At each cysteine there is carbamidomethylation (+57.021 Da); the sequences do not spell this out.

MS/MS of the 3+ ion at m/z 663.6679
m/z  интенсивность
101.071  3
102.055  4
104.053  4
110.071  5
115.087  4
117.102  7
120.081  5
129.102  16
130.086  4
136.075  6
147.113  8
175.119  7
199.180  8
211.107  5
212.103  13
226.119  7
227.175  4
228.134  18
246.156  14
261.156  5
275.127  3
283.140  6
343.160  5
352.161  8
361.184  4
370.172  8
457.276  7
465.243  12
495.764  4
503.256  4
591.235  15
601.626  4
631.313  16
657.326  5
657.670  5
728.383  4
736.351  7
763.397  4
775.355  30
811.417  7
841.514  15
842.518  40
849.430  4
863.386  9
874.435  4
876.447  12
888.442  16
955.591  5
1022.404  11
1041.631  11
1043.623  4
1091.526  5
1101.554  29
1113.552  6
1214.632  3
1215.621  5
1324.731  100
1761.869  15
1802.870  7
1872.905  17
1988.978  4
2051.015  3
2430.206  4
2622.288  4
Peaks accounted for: 775.355 -> y7, 1101.554 -> b9, 228.134 -> b2, 1872.905 -> y16-NH3, 888.442 -> y8, 591.235 -> y5, 1761.869 -> y15, 246.156 -> y2, 876.447 -> b7, 175.119 -> y1, 1113.552 -> y10, 136.075 -> immonium Y, 343.160 -> b3, 211.107 -> b2-NH3, 657.670 -> precursor-H2O+++, 361.184 -> y3, 1988.978 -> precursor, 102.055 -> immonium E, 1214.632 -> b10, 101.071 -> immonium Q
Best hit: VQDIKYEPQLLADDDAR (confidence 0.99)
Modifications: none | Monoisotopic mass: 1987.9851 Da | Precursor mass error: -1.6 ppm | Share of listed intensity explained: 34% | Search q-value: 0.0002 | Residues whose order the peaks leave open: V1-Q2, I4-E7, P8-Q9, L11-A12

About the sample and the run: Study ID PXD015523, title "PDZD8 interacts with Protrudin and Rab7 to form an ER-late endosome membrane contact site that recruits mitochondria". The sample analysed here came from Homo sapiens. The study identifies interaction partners of the ER protein PDZD8 and of Protrudin (ZFYVE27) to characterise an ER–late endosome membrane contact site. Endogenous proteins were immunoprecipitated from crosslinked HCT116 cells with anti-PDZD8 or anti-Protrudin antibodies, or without antibody as control, in three biological replicates each, and analysed by label-free mass spectrometry. Sample conditions: strain: HCT116; material: cells; treatment: DSP crosslinking; extract: immunoprecipitation, on-bead tryptic digest. Proteins were proteolysed with trypsin. Acquired on Q Exactive Plus. Fragment m/z values are singly charged equivalents where a charge could be assigned, and as recorded otherwise.